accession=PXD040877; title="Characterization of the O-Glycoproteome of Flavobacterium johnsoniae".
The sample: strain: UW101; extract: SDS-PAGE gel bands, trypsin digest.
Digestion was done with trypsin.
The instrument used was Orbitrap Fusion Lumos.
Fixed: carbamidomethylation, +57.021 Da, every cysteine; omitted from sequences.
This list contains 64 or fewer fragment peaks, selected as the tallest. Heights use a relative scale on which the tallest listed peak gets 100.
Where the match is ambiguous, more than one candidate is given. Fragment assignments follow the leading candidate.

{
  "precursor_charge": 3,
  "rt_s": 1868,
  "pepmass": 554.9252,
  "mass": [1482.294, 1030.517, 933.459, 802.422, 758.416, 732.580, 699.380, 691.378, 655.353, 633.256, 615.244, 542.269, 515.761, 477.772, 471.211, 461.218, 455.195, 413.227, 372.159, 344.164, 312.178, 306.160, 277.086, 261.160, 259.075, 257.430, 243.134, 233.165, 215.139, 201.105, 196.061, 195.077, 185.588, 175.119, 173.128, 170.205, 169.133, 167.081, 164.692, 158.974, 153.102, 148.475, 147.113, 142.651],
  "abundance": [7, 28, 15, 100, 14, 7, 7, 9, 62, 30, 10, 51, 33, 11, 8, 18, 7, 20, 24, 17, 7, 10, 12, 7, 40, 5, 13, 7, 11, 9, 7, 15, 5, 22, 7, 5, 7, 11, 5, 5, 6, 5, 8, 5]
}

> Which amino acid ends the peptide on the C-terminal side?
Residue: arginine (R).

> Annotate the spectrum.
{"y1+ +R": 175.12, "y2+ +H": 312.18, "y3+ +T": 413.23, "y4+ +E": 542.27, "y5+ +I": 655.35, "y6+ +F": 802.42, "y7+ +M": 933.46, "y8+ +P": 1030.52, "y8++": 515.76, "b2+ +EM[Oxidation]": 277.09, "b5+ +IEN": 633.26, "b2-H2O+": 259.08, "b3-H2O+": 372.16, "b5-H2O+": 615.24, "internal IE-CO": 215.14, "internal FI-CO": 233.17, "internal IE": 243.13, "internal FI": 261.16}

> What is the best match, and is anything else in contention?
EM[Oxidation]IENPMFIETHR (99%)